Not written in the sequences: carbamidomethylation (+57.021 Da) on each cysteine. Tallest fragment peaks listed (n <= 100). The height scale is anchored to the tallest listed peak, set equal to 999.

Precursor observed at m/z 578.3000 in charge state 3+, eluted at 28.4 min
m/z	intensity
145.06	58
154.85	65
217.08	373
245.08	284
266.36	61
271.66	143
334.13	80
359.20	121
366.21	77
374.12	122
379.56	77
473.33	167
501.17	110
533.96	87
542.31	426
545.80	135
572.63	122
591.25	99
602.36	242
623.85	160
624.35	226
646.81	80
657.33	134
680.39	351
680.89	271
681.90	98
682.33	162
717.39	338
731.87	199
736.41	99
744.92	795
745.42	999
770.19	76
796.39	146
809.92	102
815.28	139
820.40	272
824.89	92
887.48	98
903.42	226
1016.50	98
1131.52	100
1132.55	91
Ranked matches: {"DEELRPYLDQ(+0.98)AVRK": "98%"}
PTMs: deamidation on Q10 | Chemical formula: C75H121N21O26 | Matched intensity: 60% | Bonds covered: 8 of 13 | Protein match: Trigger factor (tig, A0A0D8FY46) | Protein's organism: Ferrimicrobium acidiphilum | Residues the ladder does not order: D1-E2, P6-Y7, A11-K14
Ion assignments: 745.42 y12(2+) M+1, 744.92 y12(2+), 217.08 a2, 680.39 y11(2+), 717.39 y6, 245.08 b2, 602.36 y5, 903.42 b7, 624.35 y10(2+) M+1, 473.33 y4, 623.85 y10(2+), 545.80 y9(2+), 572.63 precursor-NH3(3+), 374.12 b3, 359.20 y6(2+), 1131.52 b9, 736.41 y12-NH3(2+), 1016.50 b8

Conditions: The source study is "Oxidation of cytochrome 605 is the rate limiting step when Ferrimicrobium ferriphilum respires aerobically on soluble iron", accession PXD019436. The sample was prepared from Ferrimicrobium acidiphilum DSM 19497. Proteins were cut into peptides with trypsin. Spectra from Orbitrap Fusion, fragmentation method HCD.